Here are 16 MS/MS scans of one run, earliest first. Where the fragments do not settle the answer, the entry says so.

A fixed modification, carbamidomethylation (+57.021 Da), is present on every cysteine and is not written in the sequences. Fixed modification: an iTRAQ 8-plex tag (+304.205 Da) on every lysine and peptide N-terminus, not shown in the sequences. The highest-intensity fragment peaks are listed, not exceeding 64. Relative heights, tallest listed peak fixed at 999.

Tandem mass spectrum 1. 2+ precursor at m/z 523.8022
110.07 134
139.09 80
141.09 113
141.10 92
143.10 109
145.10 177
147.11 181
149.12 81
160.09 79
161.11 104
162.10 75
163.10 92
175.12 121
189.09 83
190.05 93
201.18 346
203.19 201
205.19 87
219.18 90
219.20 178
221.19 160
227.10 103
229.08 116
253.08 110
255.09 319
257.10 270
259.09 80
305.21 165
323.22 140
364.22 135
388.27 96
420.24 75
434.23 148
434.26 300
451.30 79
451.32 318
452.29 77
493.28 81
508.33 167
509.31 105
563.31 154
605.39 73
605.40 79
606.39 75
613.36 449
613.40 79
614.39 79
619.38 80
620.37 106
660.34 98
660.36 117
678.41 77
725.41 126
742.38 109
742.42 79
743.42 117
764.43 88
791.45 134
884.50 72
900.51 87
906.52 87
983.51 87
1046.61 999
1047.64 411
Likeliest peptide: none found

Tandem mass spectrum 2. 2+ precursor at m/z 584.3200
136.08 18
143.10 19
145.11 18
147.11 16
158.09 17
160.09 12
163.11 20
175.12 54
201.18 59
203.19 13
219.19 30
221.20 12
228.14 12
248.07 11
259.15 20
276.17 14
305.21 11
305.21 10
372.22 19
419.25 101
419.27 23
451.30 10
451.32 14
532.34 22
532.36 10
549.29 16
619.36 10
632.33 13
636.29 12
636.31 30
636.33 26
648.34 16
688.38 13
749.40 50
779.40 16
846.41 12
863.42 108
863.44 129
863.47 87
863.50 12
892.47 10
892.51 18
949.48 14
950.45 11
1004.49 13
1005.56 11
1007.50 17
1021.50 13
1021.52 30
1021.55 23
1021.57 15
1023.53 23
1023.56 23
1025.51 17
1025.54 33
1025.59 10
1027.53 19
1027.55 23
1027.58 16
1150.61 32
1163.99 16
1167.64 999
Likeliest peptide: NISCLTR
Probability: 80%
Also possible: none in contention
Annotated peaks:
1167.64,precursor
419.25,b(1)
175.12,y(1)
749.40,y(6)
636.31,y(5)
532.34,b(2)
372.22,y(3)-NH3
158.09,y(1)-NH3
779.40,b(4)
549.29,y(4)
305.21,whole tag
619.36,b(3)
892.47,b(5)

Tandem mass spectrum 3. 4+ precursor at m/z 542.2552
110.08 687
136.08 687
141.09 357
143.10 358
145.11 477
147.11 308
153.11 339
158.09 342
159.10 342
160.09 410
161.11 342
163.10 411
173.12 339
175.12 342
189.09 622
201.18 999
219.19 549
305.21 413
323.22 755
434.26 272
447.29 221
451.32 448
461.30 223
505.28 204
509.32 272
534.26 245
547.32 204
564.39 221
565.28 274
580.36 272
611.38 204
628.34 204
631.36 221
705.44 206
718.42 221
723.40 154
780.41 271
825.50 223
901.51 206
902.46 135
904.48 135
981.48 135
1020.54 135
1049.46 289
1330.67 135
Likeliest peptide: unidentified

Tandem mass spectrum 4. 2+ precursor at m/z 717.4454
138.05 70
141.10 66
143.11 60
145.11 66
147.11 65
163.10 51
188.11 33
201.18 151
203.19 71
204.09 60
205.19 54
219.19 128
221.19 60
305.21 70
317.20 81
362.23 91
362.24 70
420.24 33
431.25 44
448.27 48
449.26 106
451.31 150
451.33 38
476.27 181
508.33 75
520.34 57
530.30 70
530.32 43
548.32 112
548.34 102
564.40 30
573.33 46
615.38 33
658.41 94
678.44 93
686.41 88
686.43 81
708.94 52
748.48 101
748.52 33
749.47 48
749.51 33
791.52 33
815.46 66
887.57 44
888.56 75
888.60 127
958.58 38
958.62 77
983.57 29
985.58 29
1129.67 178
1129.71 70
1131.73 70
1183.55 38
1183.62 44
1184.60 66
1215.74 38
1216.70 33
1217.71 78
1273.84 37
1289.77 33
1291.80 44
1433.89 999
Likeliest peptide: GNPIPSIK
Probability: 55%
Also possible: none in contention
Annotated peaks:
476.27,b(2)
451.31,y(1)
748.48,y(4)
658.41,a(4)
362.23,b(1)
686.41,b(4)
958.62,y(6)
305.21,whole tag
708.94,precursor-NH3(2+)
448.27,a(2)
573.33,b(3)
564.40,y(2)
983.57,b(7)

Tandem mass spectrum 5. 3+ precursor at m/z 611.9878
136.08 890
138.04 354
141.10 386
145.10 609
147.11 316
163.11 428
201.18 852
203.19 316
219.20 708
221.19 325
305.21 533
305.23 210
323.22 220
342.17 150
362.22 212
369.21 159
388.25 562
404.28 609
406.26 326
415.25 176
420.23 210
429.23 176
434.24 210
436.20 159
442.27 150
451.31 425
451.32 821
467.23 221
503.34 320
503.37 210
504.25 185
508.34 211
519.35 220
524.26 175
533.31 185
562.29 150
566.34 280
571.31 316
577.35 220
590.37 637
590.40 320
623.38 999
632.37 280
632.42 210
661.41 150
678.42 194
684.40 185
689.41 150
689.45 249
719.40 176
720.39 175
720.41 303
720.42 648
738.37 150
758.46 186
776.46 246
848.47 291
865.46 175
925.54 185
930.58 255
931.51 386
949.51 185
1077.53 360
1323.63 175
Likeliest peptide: VVESETFDGDK
Probability: 75%
Also possible: none in contention
Annotated peaks:
623.38,y(3)
451.32,y(1)
404.28,b(1)
931.51,b(6)-H2O
848.47,b(5)
566.34,y(2)
949.51,b(6)
720.39,y(4)-H2O

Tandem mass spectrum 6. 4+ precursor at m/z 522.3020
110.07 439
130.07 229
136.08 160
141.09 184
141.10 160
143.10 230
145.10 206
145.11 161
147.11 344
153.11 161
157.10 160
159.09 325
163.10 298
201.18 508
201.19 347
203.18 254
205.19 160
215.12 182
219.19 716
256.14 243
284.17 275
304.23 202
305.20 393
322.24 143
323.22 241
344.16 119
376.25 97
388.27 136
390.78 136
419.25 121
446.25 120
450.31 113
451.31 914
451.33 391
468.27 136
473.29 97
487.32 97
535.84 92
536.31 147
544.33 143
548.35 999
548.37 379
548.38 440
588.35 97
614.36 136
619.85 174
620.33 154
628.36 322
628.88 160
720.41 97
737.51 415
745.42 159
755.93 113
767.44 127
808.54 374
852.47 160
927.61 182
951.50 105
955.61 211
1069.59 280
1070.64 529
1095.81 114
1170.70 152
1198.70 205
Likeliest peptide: KAFDQGPWPK
Probability: 95%
Also possible: none in contention
Annotated peaks:
451.31,y(1)
1070.64,b(4)
737.51,b(1)
548.37,y(2)
808.54,b(2)
159.09,Imm-W
628.36,b(6)(2+)
955.61,b(3)
1198.70,b(5)
619.85,b(6)-NH3(2+)
1170.70,a(5)

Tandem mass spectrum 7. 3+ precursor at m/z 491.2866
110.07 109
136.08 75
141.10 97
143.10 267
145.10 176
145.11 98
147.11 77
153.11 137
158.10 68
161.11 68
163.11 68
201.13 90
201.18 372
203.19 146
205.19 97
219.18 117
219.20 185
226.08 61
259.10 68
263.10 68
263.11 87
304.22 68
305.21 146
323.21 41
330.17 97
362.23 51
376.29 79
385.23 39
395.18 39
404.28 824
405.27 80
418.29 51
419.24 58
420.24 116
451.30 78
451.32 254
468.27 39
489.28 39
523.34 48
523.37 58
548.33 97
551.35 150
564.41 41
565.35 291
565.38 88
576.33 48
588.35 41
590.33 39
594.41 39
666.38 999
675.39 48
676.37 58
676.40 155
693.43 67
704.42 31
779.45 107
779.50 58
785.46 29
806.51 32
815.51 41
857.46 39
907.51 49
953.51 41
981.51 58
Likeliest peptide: VFDLQNK
Probability: 95%
Also possible: none in contention
Annotated peaks:
666.38,b(3)
404.28,b(1)
565.35,y(2)
451.32,y(1)
676.40,y(3)-NH3
551.35,b(2)
305.21,whole tag
779.45,b(4)
548.33,y(2)-NH3
376.29,a(1)
693.43,y(3)
907.51,b(5)
806.51,y(4)

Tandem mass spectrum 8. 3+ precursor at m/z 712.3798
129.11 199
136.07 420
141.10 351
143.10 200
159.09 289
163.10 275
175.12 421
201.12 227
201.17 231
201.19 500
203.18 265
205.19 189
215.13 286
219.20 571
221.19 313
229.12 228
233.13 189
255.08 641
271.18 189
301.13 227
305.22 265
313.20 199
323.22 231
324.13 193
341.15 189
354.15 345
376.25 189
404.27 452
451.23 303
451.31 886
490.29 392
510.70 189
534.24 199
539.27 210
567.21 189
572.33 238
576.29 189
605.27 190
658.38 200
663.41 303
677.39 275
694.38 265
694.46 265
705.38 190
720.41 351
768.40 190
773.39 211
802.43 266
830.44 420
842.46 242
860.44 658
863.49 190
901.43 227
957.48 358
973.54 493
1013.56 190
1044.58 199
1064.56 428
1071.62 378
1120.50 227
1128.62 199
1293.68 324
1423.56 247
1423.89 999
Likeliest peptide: ANPNTIVGAMAAGPDK
Probability: 45%
Also possible: none in contention
Annotated peaks:
451.31,y(1)
1064.56,y(8)
490.29,b(2)
1071.62,b(8)
720.41,y(4)
663.41,y(3)
802.43,b(5)
658.38,y(11)-H2O(2+)
376.25,b(1)

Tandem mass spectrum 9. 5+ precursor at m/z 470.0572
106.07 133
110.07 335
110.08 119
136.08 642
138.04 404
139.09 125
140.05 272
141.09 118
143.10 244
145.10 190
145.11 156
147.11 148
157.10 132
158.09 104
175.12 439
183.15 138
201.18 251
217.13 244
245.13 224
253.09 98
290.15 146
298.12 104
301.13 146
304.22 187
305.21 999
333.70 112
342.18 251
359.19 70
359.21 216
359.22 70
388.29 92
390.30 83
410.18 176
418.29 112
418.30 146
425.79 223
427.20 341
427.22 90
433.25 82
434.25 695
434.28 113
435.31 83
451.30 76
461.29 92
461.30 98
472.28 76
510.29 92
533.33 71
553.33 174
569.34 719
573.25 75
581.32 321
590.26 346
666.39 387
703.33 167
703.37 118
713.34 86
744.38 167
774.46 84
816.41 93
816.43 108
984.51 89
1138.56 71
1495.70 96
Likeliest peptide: not identified

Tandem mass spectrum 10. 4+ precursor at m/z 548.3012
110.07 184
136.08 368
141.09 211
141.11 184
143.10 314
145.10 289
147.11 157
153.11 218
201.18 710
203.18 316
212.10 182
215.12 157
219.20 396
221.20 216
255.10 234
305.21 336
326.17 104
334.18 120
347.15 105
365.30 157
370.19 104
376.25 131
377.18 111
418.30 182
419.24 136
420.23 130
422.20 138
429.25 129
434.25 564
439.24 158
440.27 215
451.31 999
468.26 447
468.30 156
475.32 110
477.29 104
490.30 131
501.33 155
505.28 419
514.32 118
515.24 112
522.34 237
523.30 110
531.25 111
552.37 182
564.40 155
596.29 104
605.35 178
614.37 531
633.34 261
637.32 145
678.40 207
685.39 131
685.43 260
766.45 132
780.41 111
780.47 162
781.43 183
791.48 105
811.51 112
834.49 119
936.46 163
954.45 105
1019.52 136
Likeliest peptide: EAQFSSPNLNIAYK
Probability: 95%
Also possible: none in contention
Annotated peaks:
451.31,y(1)
434.25,b(1)
614.37,y(2)
505.28,b(2)
136.08,Imm-Y
305.21,whole tag
633.34,b(3)
605.35,a(3)
936.46,b(6)-H2O
780.41,b(4)
477.29,a(2)

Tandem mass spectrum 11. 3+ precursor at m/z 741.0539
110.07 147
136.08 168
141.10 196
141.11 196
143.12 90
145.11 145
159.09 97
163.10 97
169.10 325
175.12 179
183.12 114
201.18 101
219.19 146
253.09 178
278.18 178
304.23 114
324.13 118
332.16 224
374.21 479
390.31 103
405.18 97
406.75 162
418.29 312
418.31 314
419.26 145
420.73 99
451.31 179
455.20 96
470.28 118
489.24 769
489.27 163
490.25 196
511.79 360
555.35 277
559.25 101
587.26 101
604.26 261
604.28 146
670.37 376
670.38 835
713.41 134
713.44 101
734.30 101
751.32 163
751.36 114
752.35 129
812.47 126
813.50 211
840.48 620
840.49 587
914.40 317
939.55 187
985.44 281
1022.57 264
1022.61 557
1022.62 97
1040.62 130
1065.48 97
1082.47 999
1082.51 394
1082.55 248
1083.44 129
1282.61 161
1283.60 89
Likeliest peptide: unknown

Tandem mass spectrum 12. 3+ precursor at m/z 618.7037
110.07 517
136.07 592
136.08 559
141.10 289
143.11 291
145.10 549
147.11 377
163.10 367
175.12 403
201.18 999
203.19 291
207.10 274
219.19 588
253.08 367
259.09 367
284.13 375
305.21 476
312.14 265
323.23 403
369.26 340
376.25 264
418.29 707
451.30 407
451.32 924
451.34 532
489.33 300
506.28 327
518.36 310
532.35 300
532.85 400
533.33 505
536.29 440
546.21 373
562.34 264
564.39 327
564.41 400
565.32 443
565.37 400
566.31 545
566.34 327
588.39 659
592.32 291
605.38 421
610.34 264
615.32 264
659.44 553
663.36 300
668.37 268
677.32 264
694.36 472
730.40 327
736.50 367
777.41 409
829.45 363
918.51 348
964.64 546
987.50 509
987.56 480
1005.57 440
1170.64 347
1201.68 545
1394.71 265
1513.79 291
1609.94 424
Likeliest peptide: LVAAGDSSITALK
Probability: 90%
Also possible: none in contention
Annotated peaks:
451.32,y(1)
418.29,b(1)
588.39,b(3)
659.44,b(4)
1201.68,b(10)-H2O
987.56,b(8)-H2O
305.21,whole tag
564.41,y(2)
736.50,y(4)
918.51,b(7)

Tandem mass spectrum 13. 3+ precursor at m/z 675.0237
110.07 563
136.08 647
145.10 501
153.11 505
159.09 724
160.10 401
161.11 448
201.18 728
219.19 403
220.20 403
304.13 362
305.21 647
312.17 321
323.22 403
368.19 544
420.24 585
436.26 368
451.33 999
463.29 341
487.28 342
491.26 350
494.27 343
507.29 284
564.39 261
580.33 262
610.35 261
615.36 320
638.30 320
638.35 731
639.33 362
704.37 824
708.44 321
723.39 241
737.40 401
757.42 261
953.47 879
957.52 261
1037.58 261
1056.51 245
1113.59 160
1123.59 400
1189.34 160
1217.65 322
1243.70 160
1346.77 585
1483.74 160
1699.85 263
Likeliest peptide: DAFVTDLGPVSVSAQGR
Probability: 85%
Also possible: none in contention
Annotated peaks:
953.47,b(6)
704.37,y(7)
638.35,b(3)
305.21,whole tag
420.24,b(1)
737.40,b(4)
1123.59,b(8)
491.26,b(2)
610.35,a(3)
957.52,y(10)

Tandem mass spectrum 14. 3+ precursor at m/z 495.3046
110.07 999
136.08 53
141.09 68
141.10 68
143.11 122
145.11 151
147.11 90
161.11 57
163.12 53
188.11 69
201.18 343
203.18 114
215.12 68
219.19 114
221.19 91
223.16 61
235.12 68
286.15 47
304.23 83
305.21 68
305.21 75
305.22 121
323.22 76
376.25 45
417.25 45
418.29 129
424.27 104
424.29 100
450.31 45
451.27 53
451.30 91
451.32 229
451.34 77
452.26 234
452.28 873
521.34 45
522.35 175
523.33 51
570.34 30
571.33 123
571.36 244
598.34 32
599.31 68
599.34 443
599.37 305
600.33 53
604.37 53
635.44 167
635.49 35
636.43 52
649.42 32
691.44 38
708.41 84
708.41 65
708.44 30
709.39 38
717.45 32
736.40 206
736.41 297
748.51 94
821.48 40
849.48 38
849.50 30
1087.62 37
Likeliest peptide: FFHILAK
Probability: 85%
Also possible: none in contention
Annotated peaks:
110.07,Imm-H
452.28,b(1)
599.34,b(2)
736.41,b(3)
571.36,a(2)
451.32,y(1)
522.35,y(2)
635.44,y(3)
424.29,a(1)
748.51,y(4)
305.21,whole tag
708.41,a(3)
849.50,b(4)

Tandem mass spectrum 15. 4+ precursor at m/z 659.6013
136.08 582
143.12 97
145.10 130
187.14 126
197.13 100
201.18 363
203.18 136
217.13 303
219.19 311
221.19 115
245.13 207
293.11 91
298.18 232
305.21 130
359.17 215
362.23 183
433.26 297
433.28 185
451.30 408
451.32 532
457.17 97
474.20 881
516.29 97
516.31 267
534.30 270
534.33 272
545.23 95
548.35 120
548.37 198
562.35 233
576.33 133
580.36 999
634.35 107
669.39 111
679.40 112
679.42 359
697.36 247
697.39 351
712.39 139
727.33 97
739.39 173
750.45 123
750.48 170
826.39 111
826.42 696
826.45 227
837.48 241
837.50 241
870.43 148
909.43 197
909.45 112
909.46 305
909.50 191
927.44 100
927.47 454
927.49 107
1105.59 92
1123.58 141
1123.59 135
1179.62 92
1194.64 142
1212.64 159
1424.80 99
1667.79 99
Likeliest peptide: unassigned

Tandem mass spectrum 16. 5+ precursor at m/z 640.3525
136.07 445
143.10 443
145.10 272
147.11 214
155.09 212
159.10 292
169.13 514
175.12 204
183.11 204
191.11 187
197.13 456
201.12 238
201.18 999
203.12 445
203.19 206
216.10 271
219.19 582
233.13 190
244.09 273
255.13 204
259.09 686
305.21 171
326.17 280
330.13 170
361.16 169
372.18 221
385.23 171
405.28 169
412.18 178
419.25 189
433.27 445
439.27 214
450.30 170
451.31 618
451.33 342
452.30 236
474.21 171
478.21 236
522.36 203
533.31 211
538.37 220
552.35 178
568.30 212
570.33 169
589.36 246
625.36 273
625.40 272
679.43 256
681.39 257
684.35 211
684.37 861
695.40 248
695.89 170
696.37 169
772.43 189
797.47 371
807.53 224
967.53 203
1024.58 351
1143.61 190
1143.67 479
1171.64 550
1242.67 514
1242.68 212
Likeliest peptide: QHNLLGGFAFIGEGIPVATGAAFSSK
Probability: 90%
Also possible: none in contention
Annotated peaks:
684.37,b(3)
451.31,y(1)
1171.64,b(8)
433.27,b(1)
797.47,b(4)
1024.58,b(7)
244.09,GEG internal
1242.68,b(9)
1143.61,y(9)
570.33,b(2)
405.28,a(1)

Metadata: Derived from Arachis hypogaea. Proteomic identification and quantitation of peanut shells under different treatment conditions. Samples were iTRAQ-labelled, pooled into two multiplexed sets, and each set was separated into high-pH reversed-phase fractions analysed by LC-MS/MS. Recorded for this sample: run type: fraction series; material: shell; extract: high-pH reversed-phase peptide fraction; itraq channels: mixed treatment conditions. Enzyme: trypsin. The data come from TripleTOF 5600.